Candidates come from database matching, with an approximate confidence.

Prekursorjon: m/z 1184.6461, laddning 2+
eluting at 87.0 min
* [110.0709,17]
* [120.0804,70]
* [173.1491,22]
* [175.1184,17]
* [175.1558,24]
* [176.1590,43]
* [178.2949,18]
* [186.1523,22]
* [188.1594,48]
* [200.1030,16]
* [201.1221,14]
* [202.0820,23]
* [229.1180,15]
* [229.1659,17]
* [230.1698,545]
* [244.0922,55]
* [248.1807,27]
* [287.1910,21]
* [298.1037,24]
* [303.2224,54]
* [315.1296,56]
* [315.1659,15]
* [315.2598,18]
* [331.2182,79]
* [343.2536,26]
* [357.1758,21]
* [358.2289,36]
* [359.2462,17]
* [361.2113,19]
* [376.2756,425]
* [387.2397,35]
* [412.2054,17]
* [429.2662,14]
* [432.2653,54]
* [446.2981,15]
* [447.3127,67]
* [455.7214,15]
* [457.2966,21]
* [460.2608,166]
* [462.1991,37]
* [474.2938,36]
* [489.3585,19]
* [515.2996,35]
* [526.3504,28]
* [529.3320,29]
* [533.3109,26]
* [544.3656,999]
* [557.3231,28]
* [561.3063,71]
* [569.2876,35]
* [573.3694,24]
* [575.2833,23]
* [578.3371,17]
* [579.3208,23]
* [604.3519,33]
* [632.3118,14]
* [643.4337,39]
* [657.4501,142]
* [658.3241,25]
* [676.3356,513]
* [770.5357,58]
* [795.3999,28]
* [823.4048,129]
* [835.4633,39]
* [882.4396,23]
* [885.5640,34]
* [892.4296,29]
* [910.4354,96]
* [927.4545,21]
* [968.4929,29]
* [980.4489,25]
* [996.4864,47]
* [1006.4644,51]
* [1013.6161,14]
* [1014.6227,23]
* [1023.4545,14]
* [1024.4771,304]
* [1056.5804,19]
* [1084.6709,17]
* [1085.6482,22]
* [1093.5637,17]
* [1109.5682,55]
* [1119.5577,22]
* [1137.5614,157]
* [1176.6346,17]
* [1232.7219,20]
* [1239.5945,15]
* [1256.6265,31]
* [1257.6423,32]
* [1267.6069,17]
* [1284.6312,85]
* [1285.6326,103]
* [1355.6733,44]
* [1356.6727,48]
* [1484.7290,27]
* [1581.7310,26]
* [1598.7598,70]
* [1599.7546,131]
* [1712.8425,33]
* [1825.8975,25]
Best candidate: (tmt)-TETDFSNLFAQDLLPAK(tmt) [0.99]
Chemical formula: C102[13C]8H172N22[15N]2O33; Explained intensity: 79%; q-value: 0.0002; Observed mass: 2367.278 Da; Order not shown by the fragments: none
Interpreted peaks: 376.2756 = y1, 447.3127 = y2, 544.3656 = y3, 657.4501 = y4, 770.5357 = y5, 885.5640 = y6, 1013.6161 = y7, 331.2182 = b1, 460.2608 = b2, 561.3063 = b3, 676.3356 = b4, 823.4048 = b5, 910.4354 = b6, 1024.4771 = b7, 1137.5614 = b8, 1284.6312 = b9, 1355.6733 = b10, 1598.7598 = b12, 359.2462 = y1-NH3, 658.3241 = b4-H2O, 892.4296 = b6-H2O, 1006.4644 = b7-H2O, 1119.5577 = b8-H2O, 1267.6069 = b9-NH3, 1581.7310 = b12-NH3, 303.2224 = a1, 432.2653 = a2, 533.3109 = a3, 882.4396 = a6, 996.4864 = a7, 1109.5682 = a8, 200.1030 = internal-AQ, 201.1221 = internal-DL-CO, 202.0820 = internal-SN, 229.1180 = internal-DL, 244.0922 = internal-QD, 315.1296 = internal-AQD, 315.1659 = internal-SNL, 357.1758 = internal-QDL, 462.1991 = internal-FAQD, 120.0804 = immonium F, 230.1698 = tag ion, 1285.6326 = b9 M+1, 1356.6727 = b10 M+1, 1599.7546 = b12 M+1

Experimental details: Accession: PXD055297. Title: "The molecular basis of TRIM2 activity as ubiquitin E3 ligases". Species in the dataset: Homo sapiens and Mus musculus. Sample details: method: TMT isobaric labelling, high pH reversed-phase fractionation, nanoLC-MS/MS DDA; fraction: fraction 3. For digestion, trypsin was used. Peptides were fragmented with HCD.